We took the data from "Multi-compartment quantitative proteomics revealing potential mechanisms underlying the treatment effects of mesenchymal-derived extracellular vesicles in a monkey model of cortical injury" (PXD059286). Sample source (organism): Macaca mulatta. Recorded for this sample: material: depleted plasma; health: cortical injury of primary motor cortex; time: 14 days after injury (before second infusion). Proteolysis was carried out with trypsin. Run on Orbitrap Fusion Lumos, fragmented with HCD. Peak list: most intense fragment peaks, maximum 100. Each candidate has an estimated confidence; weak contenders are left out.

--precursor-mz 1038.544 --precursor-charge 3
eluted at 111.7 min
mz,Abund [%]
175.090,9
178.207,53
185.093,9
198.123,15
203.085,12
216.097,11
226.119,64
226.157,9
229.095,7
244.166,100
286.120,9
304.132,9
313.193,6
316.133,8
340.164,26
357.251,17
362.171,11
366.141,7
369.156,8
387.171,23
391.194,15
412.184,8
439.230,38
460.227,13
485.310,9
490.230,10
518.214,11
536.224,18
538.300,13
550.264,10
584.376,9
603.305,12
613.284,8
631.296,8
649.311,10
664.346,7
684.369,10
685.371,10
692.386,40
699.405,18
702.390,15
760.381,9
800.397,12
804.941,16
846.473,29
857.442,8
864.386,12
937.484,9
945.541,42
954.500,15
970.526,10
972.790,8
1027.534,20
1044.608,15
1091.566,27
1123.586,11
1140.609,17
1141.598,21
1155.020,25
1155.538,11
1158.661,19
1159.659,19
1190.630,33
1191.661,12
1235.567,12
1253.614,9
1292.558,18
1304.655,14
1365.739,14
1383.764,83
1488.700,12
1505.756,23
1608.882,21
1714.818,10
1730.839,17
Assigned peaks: 244.17: y2 | 357.25: y3 | 485.31: y4 | 584.38: y5 | 699.41: y6 | 846.47: y7 | 945.54: y8 | 1044.61: y9 | 1158.66: y10 | 1383.76: y12 | 692.39: y12^2 | 1608.88: y14 | 804.94: y14^2 | 203.09: b2 | 304.13: b3 | 536.22: b5 | 649.31: b6 | 864.39: b8 | 1091.57: b10 | 1190.63: b11 | 1304.66: b12 | 1505.76: b14 | 1730.84: b16 | 226.16: y2-H2O | 1365.74: y12-H2O | 286.12: b3-H2O | 387.17: b4-H2O | 518.21: b5-H2O | 631.30: b6-H2O | 1488.70: b14-NH3 | 175.09: a2 | 185.09: int. SP | 198.12: int. PQ-CO | 216.10: int. QS | 226.12: int. PQ | 229.10: int. NN | 340.16: int. PQN | 362.17: int. VFD | 439.23: int. PQNV | 490.23: int. FDVQ | 538.30: int. PQNVV | 664.35: int. PQPQNV | 685.37: int. PQNVVF | 1159.66: y10 13C
Match: MATTMIQSKVVNNSPQPQNVVFDVQIPK 99%
PTMs: none; Formula: C136H225N37O42S2; Backbone bonds with an ion: 19 of 27; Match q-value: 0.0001; Precursor neutral mass: 3112.610 Da; Residues the ladder does not order: M1-A2, T4-M5, Q7-S8, K9-V10, N13-S14, P15-Q16, P17-Q18, P27-K28